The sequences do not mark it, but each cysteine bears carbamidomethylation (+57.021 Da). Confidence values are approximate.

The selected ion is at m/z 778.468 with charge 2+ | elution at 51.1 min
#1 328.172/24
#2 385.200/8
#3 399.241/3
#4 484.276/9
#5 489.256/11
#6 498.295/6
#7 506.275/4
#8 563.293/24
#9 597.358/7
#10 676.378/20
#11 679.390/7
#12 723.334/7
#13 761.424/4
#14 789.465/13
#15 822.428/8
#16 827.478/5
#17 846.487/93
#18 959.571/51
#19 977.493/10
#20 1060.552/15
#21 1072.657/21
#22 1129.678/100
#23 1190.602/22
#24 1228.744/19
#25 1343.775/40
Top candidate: VLDVGLLGLLGW(diox)LR, probability 0.85; alternatively something unlisted, probability 0.15
Molecular formula: C73H122N18O19
Theoretical neutral mass: 1554.9134 Da
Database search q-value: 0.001
Order not fixed by the main ion series: V1-L2, W12-R14
Annotated peaks:
y3: 506.275
y4: 563.293
y5: 676.378
y6: 789.465
y7: 846.487
y8: 959.571
y9: 1072.657
y10: 1129.678
y11: 1228.744
y12: 1343.775
b5: 484.276
b6: 597.358

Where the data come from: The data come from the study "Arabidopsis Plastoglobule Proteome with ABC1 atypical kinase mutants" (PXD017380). Source organism: Arabidopsis thaliana. Sample details: strain: Col-0; time: 2.5 weeks growth; medium: soil, 16 hour photoperiod. Proteins were cut into peptides with trypsin. Data were collected on Q Exactive.